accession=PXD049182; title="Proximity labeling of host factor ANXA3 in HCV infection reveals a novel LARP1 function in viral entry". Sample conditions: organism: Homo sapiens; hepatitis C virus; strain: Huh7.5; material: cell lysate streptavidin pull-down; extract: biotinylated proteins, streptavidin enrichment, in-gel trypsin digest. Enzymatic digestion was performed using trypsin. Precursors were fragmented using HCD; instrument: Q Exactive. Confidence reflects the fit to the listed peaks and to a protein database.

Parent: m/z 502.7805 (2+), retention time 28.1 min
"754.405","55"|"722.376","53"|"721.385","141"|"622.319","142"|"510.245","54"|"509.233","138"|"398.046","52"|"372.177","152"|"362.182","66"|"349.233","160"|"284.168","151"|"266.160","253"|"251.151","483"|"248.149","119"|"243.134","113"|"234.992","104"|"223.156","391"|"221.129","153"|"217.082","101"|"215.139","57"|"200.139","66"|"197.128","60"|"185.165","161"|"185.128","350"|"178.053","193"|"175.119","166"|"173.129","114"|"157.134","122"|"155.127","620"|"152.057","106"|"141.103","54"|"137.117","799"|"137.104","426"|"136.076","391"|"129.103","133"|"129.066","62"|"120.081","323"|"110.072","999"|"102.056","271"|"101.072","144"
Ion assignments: {"155.13": "y1", "284.17": "y2", "754.41": "y6", "251.15": "b2", "509.23": "b4", "622.32": "b5", "721.39": "b6", "137.12": "y1-H2O", "266.16": "y2-H2O", "362.18": "b3-H2O", "223.16": "a2", "215.14": "LE-CO internal", "243.13": "LE internal", "372.18": "LEE internal", "102.06": "immonium E", "110.07": "immonium H"}
Proposed sequence: HLEEIVEK[+8.0142]
Match confidence: confident
Molecular formula: C38[13C]6H73N9[15N]2O15; Mass error: +3.5 ppm; Matched intensity: 57%; Protein: Ribosome-binding protein 1 (RRBP1, Q9P2E9); Location: 1176-1183; Order not shown by the fragments: H1-L2